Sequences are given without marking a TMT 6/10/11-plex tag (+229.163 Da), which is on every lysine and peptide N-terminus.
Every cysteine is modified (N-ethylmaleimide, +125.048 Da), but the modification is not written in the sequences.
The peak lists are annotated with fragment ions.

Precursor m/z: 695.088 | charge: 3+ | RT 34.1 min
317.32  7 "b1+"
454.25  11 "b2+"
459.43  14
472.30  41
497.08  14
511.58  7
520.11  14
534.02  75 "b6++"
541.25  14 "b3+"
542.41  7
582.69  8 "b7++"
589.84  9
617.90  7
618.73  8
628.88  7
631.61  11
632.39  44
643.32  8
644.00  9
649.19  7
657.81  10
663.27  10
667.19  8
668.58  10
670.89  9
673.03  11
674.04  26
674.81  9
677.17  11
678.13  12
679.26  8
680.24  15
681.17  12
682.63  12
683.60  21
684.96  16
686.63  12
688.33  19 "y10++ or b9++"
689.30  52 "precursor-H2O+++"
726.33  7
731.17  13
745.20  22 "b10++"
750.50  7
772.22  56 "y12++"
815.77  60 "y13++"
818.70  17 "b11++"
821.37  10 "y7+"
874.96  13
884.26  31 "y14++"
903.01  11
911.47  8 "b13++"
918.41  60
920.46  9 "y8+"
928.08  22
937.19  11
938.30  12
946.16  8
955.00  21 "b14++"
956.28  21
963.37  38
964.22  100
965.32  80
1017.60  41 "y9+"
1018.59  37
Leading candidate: SHSPAKPVLIFVSSR (0.99)
Mods: only the fixed ones; Molecular formula: C90[13C]8H161N23[15N]2O24; Theoretical neutral mass: 2082.2355 Da; Intensity explained: 35%; Bond coverage: 10 of 14; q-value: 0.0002; Species: Mus musculus; Neutral mass: 2082.242 Da; Residues whose order the peaks leave open: P4-K6, V12-S13

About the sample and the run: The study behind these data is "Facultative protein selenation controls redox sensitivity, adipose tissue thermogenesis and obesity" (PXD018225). This sample is of Mus musculus origin. Proteins were cut into peptides with trypsin. MS2 spectra: CID, acquired on LTQ Orbitrap Velos. The fragment scans are low resolution (about ±0.5 m/z).